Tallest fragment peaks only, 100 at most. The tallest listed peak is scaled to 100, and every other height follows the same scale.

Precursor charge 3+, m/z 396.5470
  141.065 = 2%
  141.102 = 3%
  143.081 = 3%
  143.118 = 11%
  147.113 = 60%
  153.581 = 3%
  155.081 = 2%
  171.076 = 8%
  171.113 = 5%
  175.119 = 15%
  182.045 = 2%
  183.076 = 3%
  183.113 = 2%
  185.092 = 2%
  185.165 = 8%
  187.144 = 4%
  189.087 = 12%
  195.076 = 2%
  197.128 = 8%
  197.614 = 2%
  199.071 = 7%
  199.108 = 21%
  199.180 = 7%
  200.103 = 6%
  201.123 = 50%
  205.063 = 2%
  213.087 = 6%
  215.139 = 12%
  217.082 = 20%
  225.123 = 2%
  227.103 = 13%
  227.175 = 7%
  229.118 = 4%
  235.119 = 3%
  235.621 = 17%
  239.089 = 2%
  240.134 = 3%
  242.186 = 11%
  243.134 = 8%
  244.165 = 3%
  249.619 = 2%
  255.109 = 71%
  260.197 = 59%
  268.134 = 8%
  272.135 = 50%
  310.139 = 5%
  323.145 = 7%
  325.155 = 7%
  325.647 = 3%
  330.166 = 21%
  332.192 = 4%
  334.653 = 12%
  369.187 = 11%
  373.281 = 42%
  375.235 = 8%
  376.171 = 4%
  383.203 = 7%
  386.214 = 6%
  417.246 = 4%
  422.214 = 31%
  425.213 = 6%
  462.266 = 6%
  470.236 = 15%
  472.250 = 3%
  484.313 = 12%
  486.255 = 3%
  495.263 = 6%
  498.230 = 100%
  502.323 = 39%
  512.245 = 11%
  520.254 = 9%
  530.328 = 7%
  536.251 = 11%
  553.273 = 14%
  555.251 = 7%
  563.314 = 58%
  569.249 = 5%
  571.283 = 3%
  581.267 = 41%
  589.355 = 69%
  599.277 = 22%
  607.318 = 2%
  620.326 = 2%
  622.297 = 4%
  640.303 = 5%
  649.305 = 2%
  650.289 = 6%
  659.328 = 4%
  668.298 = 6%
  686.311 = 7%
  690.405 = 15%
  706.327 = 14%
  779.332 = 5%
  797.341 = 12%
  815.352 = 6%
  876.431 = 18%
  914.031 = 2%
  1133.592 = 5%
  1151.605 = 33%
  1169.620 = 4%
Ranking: {"DRPETSEILK": "99%"}
Modifications: none; Elemental formula: C50H86N14O19; Error: -0.2 ppm; Neutral mass: 1186.619 Da; Stretches of unproven order: D1-R2
What each peak is:
498.23	b4
255.11	b2-NH3
589.36	y5
147.11	y1
260.20	y2
272.14	b2
373.28	y3
581.27	b5-H2O
502.32	y4
599.28	b5
199.11	PE-CO internal
330.17	SEI internal
217.08	SE internal
690.41	y6
470.24	a4
227.10	PE internal
334.65	b6-H2O^2+
189.09	TS internal
797.34	b7-H2O
215.14	EI-CO internal
484.31	y4-H2O
242.19	y2-H2O
369.19	b3
243.13	EI internal
171.08	TS-H2O internal
199.18	IL-CO internal
686.31	b6
227.18	IL internal
383.20	RPE internal
199.07	SE-H2O internal
668.30	b6-H2O
815.35	b7
187.14	y3^2+
571.28	a5
225.12	EI-H2O internal
249.62	b4^2+

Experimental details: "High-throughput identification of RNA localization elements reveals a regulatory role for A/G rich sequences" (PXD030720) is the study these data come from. The material is from Mus musculus. The sample: material: RNA pull-down eluate from differentiated neuronal cell lysate; extract: desthiobiotinylated RNA affinity purification. For digestion, trypsin was used. Instrument: Q Exactive HF. Fragments with a clear isotope pattern were recalculated as singly charged ions.